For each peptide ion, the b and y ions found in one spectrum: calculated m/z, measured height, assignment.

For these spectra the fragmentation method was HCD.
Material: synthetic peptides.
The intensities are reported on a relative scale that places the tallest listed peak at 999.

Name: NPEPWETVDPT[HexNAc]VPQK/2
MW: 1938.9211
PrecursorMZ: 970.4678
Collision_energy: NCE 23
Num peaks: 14
212.103 619 b2
341.146 649 b3
372.224 999 y3
624.278 70 b5
753.320 90 b6
800.399 300 y12^2
864.920 90 y13^2
872.472 390 y6
913.446 120 y14^2
953.436 70 b8
987.499 120 y7
1068.463 390 b9
1187.615 80 y9
1599.790 539 y12

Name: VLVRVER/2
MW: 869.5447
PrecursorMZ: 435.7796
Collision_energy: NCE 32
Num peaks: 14
175.119 999 y1
213.160 542 b2
280.169 57 y4^2
304.162 57 y2
312.228 14 b3
329.703 157 y5^2
386.245 214 y6^2
403.230 300 y3
468.329 171 b4
559.331 43 y4
567.398 57 b5
658.399 86 y5
696.440 585 b6
771.484 14 y6

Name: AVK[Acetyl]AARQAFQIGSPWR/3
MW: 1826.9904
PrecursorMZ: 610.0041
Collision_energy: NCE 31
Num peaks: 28
171.113 230 b2
175.119 80 y1
229.629 10 y3^2
242.150 40 b5^2
341.218 240 b3
358.198 10 y6^2
384.230 220 b7^2
412.255 20 b4
419.748 190 b8^2
458.251 180 y3
493.283 70 b9^2
545.283 120 y4
557.312 60 b10^2
602.305 999 y5
639.394 40 b6
673.360 80 y11^2
708.878 240 y12^2
715.389 539 y6
734.407 10 b14^2
744.397 829 y13^2
767.452 90 b7
829.450 929 y14^2
838.489 300 b8
843.447 320 y7
985.558 250 b9
990.516 110 y8
1061.553 20 y9
1113.616 180 b10

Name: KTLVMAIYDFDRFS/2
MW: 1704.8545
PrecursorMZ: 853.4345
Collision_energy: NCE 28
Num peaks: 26
230.150 220 b2
253.118 20 y2
343.234 180 b3
409.219 340 y3
442.302 450 b4
524.246 60 y4
573.343 300 b5
632.787 10 y10^2
644.380 350 b6
671.315 480 y5
727.379 130 b12^2
757.464 390 b7
786.342 320 y6
789.387 20 y13^2
800.913 160 b13^2
920.527 100 b8
949.405 949 y7
1035.554 120 b9
1062.489 649 y8
1133.526 859 y9
1182.623 20 b10
1264.567 999 y10
1297.650 40 b11
1363.635 300 y11
1476.719 140 y12
1577.767 50 y13

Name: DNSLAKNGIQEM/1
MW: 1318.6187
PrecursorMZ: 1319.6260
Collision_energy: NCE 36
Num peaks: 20
150.058 80 y1
230.077 470 b2
279.101 20 y2
317.109 999 b3
407.159 100 y3
430.193 509 b4
501.230 549 b5
577.265 20 y5
629.325 80 b6
691.308 60 y6
743.368 500 b7
800.390 380 b8
819.403 599 y7
890.440 280 y8
913.474 230 b9
1003.524 60 y9
1041.532 70 b10
1090.556 40 y10
1170.575 80 b11
1204.599 60 y11